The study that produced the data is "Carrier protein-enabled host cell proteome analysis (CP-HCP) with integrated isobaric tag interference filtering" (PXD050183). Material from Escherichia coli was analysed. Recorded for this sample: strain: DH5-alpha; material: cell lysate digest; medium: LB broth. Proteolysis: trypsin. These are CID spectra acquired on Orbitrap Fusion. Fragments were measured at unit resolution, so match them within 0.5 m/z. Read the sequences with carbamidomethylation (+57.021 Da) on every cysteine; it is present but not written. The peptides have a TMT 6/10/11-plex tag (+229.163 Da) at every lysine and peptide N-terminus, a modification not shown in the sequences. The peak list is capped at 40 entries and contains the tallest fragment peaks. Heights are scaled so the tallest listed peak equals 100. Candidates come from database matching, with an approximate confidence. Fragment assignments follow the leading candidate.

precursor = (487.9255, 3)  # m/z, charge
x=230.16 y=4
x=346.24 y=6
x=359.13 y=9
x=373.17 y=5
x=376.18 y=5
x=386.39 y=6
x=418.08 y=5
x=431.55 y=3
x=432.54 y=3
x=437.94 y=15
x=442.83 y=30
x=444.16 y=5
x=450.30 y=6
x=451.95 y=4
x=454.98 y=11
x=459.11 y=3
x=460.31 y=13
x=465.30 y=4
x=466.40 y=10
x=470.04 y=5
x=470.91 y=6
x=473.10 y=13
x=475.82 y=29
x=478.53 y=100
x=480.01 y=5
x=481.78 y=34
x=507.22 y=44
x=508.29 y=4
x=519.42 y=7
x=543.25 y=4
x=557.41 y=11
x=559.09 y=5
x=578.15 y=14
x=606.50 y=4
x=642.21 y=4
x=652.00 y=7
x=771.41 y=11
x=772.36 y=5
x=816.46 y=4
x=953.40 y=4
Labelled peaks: y6^2+ = 346.24, b5^2+ = 386.39, b6^2+ = 442.83, y3 = 450.30, b7^2+ = 478.53, precursor-H2O^3+ = 481.78, y4 = 507.22, y4 iso1 = 508.29, y5 = 578.15, b4 = 642.21, b5 = 771.41, b5 iso1 = 772.36
Potential peptides:
* GEILELAGCDR | high, 99%
Modified residues: only the fixed ones
Chemical formula: C58[13C]4H105N16[15N]O21S
Theoretical neutral mass: 1460.7496 Da
Precursor mass error: +3.5 ppm
Explained intensity: 56%
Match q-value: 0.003
Protein match: Transaldolase B (talB, P0A871)
Taxon: Escherichia coli
Observed mass: 1460.755 Da